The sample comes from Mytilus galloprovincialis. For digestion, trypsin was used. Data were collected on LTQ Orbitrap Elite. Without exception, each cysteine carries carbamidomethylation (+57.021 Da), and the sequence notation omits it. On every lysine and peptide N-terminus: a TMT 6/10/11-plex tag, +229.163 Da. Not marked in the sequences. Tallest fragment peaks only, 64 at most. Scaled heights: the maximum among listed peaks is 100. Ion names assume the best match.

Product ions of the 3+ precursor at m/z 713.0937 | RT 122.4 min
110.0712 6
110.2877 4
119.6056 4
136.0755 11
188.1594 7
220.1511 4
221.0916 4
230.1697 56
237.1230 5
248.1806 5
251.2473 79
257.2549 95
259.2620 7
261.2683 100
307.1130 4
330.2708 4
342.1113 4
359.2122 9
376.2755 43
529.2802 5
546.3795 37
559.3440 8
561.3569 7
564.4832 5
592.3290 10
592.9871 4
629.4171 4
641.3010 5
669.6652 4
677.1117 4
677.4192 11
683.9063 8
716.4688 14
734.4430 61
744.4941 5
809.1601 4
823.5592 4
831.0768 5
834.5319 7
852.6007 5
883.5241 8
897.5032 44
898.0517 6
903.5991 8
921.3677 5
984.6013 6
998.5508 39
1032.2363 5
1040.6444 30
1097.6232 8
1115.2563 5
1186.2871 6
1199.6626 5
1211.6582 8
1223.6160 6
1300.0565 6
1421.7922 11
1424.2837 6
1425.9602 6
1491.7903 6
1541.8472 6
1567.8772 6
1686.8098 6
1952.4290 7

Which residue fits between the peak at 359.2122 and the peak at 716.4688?
The two peaks differ by 357.2566; this matches lysine (K) with a TMT 6/10/11-plex tag, residue mass 357.2579.

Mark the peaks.
376.2755 -> y1, 546.3795 -> y3, 677.4192 -> y4, 734.4430 -> y5, 897.5032 -> y6, 998.5508 -> y7, 1097.6232 -> y8, 1211.6582 -> y9, 1421.7922 -> y11, 359.2122 -> b1, 716.4688 -> b2, 1040.6444 -> b5, 561.3569 -> b6-18(2+), 136.0755 -> imm. Y, 230.1697 -> tag ion

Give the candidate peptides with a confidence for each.
EKPINVTYGMGIK
Probability: 99%

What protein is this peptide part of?
DNA-(apurinic or apyrimidinic site) endonuclease (MGAL_10B004825, A0A8B6E5F8), residues 171 to 183; the same sequence is also encoded elsewhere (other genes: 1).

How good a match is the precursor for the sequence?
A theoretical m/z of 713.0935 puts the error at +0.3 ppm.

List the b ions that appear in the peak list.
b1, b2 and b5.